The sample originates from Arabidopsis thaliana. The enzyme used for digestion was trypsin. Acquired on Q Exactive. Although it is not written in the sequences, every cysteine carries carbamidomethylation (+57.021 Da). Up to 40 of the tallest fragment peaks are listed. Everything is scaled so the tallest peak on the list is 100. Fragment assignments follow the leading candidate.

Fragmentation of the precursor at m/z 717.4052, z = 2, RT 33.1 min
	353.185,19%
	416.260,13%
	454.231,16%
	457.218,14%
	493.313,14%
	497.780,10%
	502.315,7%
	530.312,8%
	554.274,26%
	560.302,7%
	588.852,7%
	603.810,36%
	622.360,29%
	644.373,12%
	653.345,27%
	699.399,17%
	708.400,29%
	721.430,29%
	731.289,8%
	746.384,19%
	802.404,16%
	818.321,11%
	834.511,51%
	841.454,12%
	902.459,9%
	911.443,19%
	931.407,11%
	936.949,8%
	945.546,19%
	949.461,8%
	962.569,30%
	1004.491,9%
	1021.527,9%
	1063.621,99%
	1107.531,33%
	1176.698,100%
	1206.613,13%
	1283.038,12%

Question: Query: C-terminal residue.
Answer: K, that is, lysine.

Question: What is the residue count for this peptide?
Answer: A total of 12 residues.

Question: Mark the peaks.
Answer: 493.31 -> y4+; 622.36 -> y5+; 721.43 -> y6+; 834.51 -> y7+; 962.57 -> y8+; 1063.62 -> y9+; 1176.70 -> y10+; 588.85 -> y10++; 945.55 -> y8-NH3+; 644.37 -> y11-NH3++; 353.19 -> b3-H2O+; 454.23 -> b4-H2O+; 708.40 -> parent-H2O++

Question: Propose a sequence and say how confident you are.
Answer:
- EQLTQLVEFAKK, probability 99%

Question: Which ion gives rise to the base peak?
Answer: m/z 1176.698 is labelled y10+, which refers to the last 10 residues (LTQLVEFAKK), charge 1+.

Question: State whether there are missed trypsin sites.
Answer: 1; cleavage was missed after K11.

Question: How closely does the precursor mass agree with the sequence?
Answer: theoretical_mz=717.4036; error=+2.3 ppm.

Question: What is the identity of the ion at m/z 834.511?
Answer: m/z 834.511 is labelled y7+, which refers to the last 7 residues (LVEFAKK), charge 1+.